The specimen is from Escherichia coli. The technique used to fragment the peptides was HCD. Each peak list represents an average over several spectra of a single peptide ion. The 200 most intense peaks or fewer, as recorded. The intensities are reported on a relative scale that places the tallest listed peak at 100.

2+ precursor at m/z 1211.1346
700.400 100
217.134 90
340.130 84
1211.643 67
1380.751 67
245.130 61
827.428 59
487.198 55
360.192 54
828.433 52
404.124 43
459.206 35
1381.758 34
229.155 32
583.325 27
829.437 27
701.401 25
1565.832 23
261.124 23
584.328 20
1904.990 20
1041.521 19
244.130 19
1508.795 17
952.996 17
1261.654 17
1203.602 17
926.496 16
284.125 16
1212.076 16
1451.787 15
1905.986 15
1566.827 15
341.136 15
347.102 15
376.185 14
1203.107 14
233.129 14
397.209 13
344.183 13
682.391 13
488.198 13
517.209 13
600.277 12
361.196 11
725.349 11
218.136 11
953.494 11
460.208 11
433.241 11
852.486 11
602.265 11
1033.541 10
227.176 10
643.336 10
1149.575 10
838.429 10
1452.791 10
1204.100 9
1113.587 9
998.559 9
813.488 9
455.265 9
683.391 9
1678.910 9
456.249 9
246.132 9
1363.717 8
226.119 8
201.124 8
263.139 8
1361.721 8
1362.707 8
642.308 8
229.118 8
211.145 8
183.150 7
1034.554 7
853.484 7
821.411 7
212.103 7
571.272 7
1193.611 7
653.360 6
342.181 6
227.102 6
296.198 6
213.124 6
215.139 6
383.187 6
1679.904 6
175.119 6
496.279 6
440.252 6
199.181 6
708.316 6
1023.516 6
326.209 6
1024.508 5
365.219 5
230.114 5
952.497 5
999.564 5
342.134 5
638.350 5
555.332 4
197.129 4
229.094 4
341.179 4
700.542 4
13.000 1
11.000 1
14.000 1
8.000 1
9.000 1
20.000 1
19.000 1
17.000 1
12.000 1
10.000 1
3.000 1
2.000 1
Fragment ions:
- y5, 433.241
- y8 +PGL, 700.400
- y9 +L, 813.488
- y11 +NA, 998.559
- y12 +D, 1113.587
- y15 +PGL, 1380.751
- y16 +A, 1451.787
- y17 +N, 1565.832
- y18 +I, 1678.910
- b2 +DL, 229.118
- b4 +NL, 456.249
- b5 +D, 571.272
- b6 +A, 642.308
- b10, 1041.521
- y8-H2O, 682.391
- y15-NH3, 1363.717
- b7-H2O, 725.349
- b8-H2O, 838.429
- b10-H2O, 1023.516
- a2, 201.124
- int GTA-H2O, 212.103
- int APG, 226.119
- int GTA, 230.114
- int PGLD, 383.187
- y8-H2O iso1, 683.391
- y8 iso1, 701.401
- y11 iso1, 999.564
- b10-H2O iso1, 1024.508
- y15 iso1, 1381.758
- y16 iso1, 1452.791
- y17 iso1, 1566.827
- y18 iso1, 1679.904
Sequences that fit:
  DLNLDATINAPGLDNALPGLGGTAK	very high, 99%
Molecular formula: C104H173N29O37
Intensity explained: 27%
Bonds covered: 13 of 24
Organism: Escherichia coli